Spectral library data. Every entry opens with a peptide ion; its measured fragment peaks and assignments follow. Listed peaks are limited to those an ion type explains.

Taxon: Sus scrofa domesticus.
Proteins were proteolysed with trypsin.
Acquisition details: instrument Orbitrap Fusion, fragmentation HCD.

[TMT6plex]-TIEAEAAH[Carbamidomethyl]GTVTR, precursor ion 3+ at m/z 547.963
-----
102.055 | 176 <Imm-E>;
110.071 | 208 <Imm-H>;
158.092 | 149 <y1-NH3>;
175.119 | 504 <y1>;
201.087 | 84 <internal EA>;
230.170 | 686 <intact tag>;
252.109 | 83 <internal H[Carbamidomethyl]G>;
259.140 | 132 <y2-NH3>;
266.124 | 66 <internal AH[Carbamidomethyl]>;
331.217 | 136 <b1>;
364.196 | 674 <y6^2+>;
399.714 | 135 <y7^2+>;
435.232 | 74 <y8^2+>;
444.302 | 165 <b2>;
476.282 | 126 <y4>;
516.280 | 199 <y5-NH3>;
533.304 | 1000 <y5>;
555.293 | 84 <b8^2+>;
573.344 | 408 <b3>;
583.803 | 80 <b9^2+>;
634.327 | 112 <b10^2+>;
644.381 | 480 <b4>;
727.383 | 337 <y6>;
745.426 | 121 <a5>;
773.423 | 739 <b5>;
798.420 | 149 <y7>;
844.459 | 574 <b6>;
869.459 | 104 <y8>;
915.495 | 338 <b7>;
1069.534 | 83 <y10>
-----
Est. probability: 90%

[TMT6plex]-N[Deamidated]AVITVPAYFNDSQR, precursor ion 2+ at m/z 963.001
-----
120.081 | 147 <Imm-F>;
136.075 | 96 <Imm-Y>;
175.119 | 266 <y1>;
230.170 | 1000 <intact tag>;
345.197 | 918 <b1>;
390.209 | 319 <y3>;
416.234 | 176 <b2>;
487.307 | 62 <a3>;
505.235 | 100 <y4>;
515.302 | 196 <b3>;
628.386 | 131 <b4>;
711.422 | 103 <b5-H2O>;
729.433 | 196 <b5>;
800.503 | 68 <a6>;
828.501 | 136 <b6>;
953.994 | 84 <precursor-H2O^2+>;
996.588 | 56 <b8>;
1097.494 | 232 <y9>;
1580.795 | 100 <y14>
-----
Est. probability: 99%